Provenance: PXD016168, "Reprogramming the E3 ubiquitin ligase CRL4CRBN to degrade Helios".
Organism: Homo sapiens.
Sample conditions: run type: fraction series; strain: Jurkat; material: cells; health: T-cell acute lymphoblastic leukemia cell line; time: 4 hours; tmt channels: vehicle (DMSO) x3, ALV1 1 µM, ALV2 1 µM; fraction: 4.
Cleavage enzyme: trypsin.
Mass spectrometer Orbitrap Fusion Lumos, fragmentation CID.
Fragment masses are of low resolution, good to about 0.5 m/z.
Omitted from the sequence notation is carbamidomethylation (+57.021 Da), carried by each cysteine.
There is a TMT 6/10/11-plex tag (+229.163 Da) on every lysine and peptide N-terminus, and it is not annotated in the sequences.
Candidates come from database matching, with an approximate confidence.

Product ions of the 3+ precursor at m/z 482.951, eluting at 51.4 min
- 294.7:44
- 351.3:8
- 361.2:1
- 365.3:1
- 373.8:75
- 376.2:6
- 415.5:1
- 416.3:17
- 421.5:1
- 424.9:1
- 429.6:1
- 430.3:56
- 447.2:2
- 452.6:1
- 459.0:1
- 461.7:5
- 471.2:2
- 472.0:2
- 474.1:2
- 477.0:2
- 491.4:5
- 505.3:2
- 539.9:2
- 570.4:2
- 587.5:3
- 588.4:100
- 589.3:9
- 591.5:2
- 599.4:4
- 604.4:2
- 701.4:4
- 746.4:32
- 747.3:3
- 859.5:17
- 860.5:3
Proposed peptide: IQQM(ox)LPDK 0.99
Molecular formula: C58[13C]8H113N13[15N]2O18S
Explained intensity: 88%
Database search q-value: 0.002
Identified fragments:
m/z 376.2: y1
m/z 491.4: y2
m/z 588.4: y3
m/z 294.7: y3^2+
m/z 701.4: y4
m/z 351.3: y4^2+
m/z 471.2: b2
m/z 599.4: b3
m/z 746.4: b4
m/z 373.8: b4^2+
m/z 859.5: b5
m/z 430.3: b5^2+
m/z 477.0: prec-H2O^3+
m/z 589.3: y3 M+1
m/z 747.3: b4 M+1
m/z 860.5: b5 M+1